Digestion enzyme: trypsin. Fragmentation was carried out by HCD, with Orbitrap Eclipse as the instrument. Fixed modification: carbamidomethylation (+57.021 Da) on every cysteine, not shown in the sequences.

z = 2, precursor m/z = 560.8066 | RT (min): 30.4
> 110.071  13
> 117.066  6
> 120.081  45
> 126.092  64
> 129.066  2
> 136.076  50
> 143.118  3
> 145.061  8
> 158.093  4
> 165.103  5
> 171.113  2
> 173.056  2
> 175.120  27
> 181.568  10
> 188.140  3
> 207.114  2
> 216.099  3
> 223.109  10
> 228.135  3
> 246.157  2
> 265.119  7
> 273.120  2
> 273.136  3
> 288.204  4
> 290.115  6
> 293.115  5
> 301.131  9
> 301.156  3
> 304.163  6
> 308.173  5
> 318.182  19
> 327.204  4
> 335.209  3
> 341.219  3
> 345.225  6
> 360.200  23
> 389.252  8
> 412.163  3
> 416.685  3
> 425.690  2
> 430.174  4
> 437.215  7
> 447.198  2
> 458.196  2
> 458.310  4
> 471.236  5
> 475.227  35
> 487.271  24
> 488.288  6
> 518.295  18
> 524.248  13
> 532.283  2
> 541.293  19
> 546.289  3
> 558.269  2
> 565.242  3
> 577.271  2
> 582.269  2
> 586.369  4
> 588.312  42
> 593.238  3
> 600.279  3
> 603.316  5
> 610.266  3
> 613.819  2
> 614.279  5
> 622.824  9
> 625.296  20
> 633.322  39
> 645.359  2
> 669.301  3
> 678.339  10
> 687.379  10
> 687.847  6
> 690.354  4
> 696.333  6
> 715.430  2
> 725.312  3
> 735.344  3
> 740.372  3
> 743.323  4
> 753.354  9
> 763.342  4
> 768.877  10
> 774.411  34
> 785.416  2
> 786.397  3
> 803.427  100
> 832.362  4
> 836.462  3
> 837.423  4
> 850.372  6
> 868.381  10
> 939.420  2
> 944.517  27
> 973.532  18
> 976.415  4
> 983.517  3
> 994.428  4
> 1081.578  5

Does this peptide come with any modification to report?
Yes, this peptide has acetylation on K2 and acetylation on K3.

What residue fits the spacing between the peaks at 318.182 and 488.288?
Measured gap 170.106 versus residue mass 170.106: a match to lysine (K) with acetylation.

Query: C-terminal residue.
Arginine, R.

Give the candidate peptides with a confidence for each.
FK[Acetyl]K[Acetyl]DETIR
How sure: 0.90

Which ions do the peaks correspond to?
120.081 imm(F) | 126.092 imm(K(ac)-NH3) | 143.118 imm(K(ac)) | 158.093 y1-NH3 | 175.120 y1 | 288.204 y2 | 301.156 b2-NH3 | 318.182 b2 | 389.252 y3 | 487.271 y7²⁺ | 488.288 b3 | 518.295 y4 | 603.316 b4 | 633.322 y5 | 785.416 y6-H2O | 786.397 y6-NH3 | 803.427 y6 | 973.532 y7

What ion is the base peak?
The ion observed at m/z 803.427 is y6. It represents the last 6 residues (KDETIR), charge 1+.

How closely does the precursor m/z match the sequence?
Calculation gives m/z 560.8035, hence an error of +5.5 ppm.

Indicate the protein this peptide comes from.
THO complex subunit 2 (THO2, P53552), residues 1538 to 1545.